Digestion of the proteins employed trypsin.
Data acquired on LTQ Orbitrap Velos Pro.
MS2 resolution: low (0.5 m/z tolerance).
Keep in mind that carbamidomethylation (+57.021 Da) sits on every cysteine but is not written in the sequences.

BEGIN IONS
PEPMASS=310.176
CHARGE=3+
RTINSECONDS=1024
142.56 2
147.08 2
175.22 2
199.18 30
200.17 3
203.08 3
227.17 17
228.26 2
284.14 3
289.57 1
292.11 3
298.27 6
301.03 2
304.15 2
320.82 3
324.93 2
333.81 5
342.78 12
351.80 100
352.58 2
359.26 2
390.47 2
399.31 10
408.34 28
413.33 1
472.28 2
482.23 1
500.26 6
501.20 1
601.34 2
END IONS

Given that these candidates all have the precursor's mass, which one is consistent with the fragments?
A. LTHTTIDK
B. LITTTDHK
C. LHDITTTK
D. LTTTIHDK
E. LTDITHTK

It is B, LITTTDHK.

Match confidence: almost certain
Peaks accounted for: {"199.18": "a(2)", "227.17": "b(2)", "284.14": "y(2)", "292.11": "y(5)-H2O 2+", "301.03": "y(5) 2+", "342.78": "y(6)-H2O 2+", "351.80": "y(6) 2+", "399.31": "y(3) or y(7)-H2O 2+", "408.34": "y(7) 2+", "500.26": "y(4)", "501.20": "y(4) M+1", "601.34": "y(5)"}